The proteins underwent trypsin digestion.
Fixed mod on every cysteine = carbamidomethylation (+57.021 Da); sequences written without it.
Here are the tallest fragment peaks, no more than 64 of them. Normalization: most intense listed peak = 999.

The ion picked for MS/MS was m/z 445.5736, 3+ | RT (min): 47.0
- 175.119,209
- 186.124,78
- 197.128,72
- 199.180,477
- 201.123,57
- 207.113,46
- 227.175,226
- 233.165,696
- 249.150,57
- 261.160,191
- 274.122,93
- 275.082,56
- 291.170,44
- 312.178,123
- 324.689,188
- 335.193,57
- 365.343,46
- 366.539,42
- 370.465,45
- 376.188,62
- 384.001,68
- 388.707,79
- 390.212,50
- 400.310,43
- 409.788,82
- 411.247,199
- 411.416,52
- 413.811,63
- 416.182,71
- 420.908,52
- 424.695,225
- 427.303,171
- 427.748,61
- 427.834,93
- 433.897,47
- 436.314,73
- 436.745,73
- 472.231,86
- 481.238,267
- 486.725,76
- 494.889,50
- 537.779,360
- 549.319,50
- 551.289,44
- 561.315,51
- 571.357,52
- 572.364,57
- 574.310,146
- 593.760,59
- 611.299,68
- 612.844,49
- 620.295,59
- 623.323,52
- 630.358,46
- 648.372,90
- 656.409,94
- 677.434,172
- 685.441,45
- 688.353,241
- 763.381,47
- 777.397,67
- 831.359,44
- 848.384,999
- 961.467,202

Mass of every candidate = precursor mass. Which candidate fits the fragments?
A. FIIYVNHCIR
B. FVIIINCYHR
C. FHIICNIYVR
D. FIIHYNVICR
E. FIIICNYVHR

E, FIIICNYVHR. Matched b and y ions per candidate: 5 for A, 2 for B, 1 for C, 5 for D and 11 for E.

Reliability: 0.99
Assignments: 175.119 y1; 312.178 y2; 411.247 y3; 574.310 y4; 688.353 y5; 848.384 y6; 424.695 y6(2+); 961.467 y7; 481.238 y7(2+); 537.779 y8(2+); 261.160 b2; 831.359 y6-17; 416.182 y6-17(2+); 233.165 a2; 199.180 internal II-28; 227.175 internal II; 274.122 internal IC; 275.082 internal CN